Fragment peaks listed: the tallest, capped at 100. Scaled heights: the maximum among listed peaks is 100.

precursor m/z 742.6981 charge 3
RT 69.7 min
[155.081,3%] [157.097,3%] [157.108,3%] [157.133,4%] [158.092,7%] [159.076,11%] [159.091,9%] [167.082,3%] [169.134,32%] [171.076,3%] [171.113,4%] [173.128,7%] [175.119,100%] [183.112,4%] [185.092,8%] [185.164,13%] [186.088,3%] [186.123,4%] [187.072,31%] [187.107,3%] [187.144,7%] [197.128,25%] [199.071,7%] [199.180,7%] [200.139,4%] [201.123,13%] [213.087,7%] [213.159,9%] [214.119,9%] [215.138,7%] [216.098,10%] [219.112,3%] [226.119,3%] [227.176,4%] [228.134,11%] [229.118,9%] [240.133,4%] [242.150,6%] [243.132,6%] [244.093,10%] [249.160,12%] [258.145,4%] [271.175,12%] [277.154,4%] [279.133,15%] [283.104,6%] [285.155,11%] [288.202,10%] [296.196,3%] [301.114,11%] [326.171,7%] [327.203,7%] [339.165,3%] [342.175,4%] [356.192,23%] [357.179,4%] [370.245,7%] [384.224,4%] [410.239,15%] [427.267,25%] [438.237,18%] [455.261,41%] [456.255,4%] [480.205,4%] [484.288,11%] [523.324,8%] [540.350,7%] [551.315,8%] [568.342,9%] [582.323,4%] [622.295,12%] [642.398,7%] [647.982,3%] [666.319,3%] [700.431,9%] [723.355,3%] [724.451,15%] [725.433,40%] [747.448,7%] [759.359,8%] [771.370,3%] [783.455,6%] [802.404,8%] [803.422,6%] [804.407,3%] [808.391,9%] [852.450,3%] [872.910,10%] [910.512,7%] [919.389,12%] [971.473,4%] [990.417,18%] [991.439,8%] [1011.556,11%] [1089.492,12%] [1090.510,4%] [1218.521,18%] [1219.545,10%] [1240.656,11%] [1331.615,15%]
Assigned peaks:
- y1+ +R, 175.119
- y2+ +L, 288.202
- y5+ +C(+57.02)SS, 622.295
- y6+ +H, 759.359
- y7+ +C(+57.02), 919.389
- y8+ +A, 990.417
- y9+ +V, 1089.492
- y10+ +E, 1218.521
- y11+ +L, 1331.615
- y11++, 666.319
- y14++ +GNL, 808.391
- y15++ +E, 872.910
- b2+ +GE, 187.072
- y1-H2O+, 157.108
- y1-NH3+, 158.092
- y2-NH3+, 271.175
- y13-NH3++, 771.370
- a2+, 159.076
- a3+, 258.145
- int. EGN-H2O, 283.104
- int. GNL, 285.155
- int. VPV, 296.196
- int. EGN, 301.114
- int. EVP, 326.171
Candidate sequences:
1. GEVPVEGNLLEVAC(+57.02)HC(+57.02)SSLR [probable]
PTMs: carbamidomethylation on C14 and carbamidomethylation on C16
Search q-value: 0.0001
Source protein: Supervillin (SVIL, O95425)
Position in protein: 1888-1907
Measured neutral mass: 2225.072 Da
Order taken from the database: G1-E2, V3-V5, G7-L9, C16-S18

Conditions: The origin of the sample is Homo sapiens. The study examines how stable lentiviral overexpression of HDAC5 changes the proteome of four urothelial carcinoma cell lines (RT112, VM-Cub-1, SW1710, UM-UC-3), each compared with its vector-only control. A benign immortalized urothelial cell line (HBLAK) with vector only was included as a non-cancerous reference. Cells lysed in urea/thiourea/CHAPS buffer, proteins stacked in acrylamide gel, in-gel trypsin digestion; label-free LC-MS on Ultimate 3000 RSLC with 2 h gradient and Q Exactive Plus, data-dependent top10; MaxQuant LFQ. Conditions of this sample: strain: VM-CUB-1; material: cultured cells; genotype: empty vector control; health: urothelial carcinoma; medium: DMEM GlutaMAX with 10% fetal calf serum. Proteins were cut into peptides with trypsin. The method of fragmentation was HCD.